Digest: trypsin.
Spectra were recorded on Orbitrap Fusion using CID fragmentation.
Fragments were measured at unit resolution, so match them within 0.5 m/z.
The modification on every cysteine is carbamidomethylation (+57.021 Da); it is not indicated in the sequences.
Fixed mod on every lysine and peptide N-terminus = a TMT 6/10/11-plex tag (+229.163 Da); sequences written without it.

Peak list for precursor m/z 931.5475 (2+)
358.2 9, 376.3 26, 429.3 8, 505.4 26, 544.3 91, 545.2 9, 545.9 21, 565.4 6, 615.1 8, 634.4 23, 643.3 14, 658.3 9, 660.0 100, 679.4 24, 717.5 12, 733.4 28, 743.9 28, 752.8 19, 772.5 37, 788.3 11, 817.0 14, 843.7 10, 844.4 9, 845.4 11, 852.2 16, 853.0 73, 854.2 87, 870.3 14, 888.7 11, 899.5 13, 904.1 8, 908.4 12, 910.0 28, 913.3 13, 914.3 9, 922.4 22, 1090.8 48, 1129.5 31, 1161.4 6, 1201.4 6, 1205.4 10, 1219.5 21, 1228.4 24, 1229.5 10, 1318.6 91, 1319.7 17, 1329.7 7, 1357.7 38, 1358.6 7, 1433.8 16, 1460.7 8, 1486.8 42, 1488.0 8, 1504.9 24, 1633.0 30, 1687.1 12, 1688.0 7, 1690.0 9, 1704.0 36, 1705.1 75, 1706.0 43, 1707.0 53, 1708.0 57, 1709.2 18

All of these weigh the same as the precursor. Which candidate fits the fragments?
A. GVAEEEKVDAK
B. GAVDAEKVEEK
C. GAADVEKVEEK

C, i.e. GAADVEKVEEK.

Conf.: almost certain
Fragment annotation: 376.3 [y1], 505.4 [y2], 634.4 [y3], 733.4 [y4], 1090.8 [y5], 545.9 [y5++], 1318.6 [y7], 660.0 [y7++], 1433.8 [y8], 717.5 [y8++], 1504.9 [y9], 358.2 [b2], 429.3 [b3], 544.3 [b4], 643.3 [b5], 772.5 [b6], 1129.5 [b7], 565.4 [b7++], 615.1 [b8++], 1357.7 [b9], 679.4 [b9++], 1486.8 [b10], 1329.7 [a9], 743.9 [b10++ or y9-H2O++], 922.4 [parent-H2O++], 545.2 [b4 iso1], 1319.7 [y7 iso1], 1358.6 [b9 iso1], 1488.0 [b10 iso1]